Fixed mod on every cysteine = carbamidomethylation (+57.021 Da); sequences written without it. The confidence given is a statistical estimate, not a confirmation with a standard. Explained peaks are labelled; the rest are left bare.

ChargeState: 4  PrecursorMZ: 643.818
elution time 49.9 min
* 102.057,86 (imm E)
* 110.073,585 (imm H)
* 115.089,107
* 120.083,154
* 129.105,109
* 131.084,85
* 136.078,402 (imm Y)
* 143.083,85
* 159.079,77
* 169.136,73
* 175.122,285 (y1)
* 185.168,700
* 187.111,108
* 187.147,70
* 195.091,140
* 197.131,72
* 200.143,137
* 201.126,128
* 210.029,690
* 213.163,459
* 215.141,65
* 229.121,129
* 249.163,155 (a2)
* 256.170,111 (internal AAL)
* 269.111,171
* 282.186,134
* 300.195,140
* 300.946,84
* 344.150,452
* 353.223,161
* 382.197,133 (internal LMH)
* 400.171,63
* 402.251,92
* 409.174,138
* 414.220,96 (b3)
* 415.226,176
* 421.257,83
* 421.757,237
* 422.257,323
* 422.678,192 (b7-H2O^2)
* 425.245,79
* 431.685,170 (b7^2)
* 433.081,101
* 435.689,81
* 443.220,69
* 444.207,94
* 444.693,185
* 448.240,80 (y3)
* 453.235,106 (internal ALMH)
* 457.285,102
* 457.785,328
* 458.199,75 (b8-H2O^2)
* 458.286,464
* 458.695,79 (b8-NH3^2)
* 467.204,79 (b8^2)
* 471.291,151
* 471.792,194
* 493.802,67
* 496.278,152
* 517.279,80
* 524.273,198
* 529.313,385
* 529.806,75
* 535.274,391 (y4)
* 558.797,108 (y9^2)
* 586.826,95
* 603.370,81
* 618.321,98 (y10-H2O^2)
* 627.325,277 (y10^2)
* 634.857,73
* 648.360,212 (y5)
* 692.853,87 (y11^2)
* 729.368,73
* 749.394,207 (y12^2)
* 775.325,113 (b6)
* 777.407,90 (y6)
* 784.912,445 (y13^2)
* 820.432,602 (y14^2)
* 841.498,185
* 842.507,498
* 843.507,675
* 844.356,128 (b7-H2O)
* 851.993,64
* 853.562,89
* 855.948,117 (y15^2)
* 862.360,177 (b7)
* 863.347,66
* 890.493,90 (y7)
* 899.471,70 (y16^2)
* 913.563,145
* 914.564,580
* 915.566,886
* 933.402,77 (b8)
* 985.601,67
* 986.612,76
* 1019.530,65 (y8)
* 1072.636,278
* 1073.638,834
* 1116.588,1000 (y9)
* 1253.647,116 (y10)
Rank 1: YIHCSNSAAALMHPELEISCIR
P(correct): 0.99
Modified residues: only the fixed ones | Molecular formula: C109H174N32O34S3 | Explained intensity: 35% | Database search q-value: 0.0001 | Residues the ladder does not order: Y1-H3, C4-N6, C20-I21

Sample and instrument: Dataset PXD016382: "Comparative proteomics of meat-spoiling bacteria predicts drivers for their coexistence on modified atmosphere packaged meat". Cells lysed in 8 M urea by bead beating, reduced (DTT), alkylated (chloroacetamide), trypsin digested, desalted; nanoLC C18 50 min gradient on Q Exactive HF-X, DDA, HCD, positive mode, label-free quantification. Sample conditions: material: bacterial cells; medium: meat simulation medium; time: exponential growth phase. The digesting enzyme was trypsin. These are HCD spectra acquired on Q Exactive HF-X.